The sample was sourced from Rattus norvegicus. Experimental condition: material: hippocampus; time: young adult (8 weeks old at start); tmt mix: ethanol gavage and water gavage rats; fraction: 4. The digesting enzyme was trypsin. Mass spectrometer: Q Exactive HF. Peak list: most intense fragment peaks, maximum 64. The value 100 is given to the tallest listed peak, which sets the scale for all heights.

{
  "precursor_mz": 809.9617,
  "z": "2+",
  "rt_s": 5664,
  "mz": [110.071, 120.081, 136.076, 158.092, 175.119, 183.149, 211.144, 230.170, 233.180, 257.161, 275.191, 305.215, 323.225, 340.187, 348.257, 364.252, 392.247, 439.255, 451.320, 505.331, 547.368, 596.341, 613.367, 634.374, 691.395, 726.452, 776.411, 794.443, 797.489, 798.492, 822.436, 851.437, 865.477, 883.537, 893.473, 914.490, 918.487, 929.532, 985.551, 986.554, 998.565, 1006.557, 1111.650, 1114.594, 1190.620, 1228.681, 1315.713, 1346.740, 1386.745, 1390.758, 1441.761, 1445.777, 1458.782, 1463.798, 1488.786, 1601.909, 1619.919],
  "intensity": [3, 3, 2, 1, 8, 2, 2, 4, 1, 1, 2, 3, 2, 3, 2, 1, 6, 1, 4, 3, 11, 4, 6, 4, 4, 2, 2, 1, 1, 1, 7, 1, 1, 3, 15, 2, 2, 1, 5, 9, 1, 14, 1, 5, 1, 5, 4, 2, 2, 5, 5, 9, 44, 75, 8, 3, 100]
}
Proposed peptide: (tmtpro)-SLEGMALPLEVR [firm, 99%]
Modified residues: a TMTpro tag on the N-terminus | Elemental formula: C65[13C]7H124N16[15N]2O21S | Monoisotopic mass: 1617.9085 Da | Error: +0.2 ppm | Matched intensity: 24% | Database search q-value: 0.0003 | Neutral mass: 1617.909 Da | Residues whose order the peaks leave open: P8-V11
Annotated peaks:
ion	m/z
y1-NH3+	158.092
y1+	175.119
y2-NH3+	257.161
intact tag	305.215
int PLE	340.187
a1+	364.252
b1+	392.247
int PLEV	439.255
b2+	505.331
y5-NH3+	596.341
y5+	613.367
b3+	634.374
b4+	691.395
y6+	726.452
a5+	794.443
y7+	797.489
b5+	822.436
a6+	865.477
b6+	893.473
y9+	985.551
b7+	1006.557
y10+	1114.594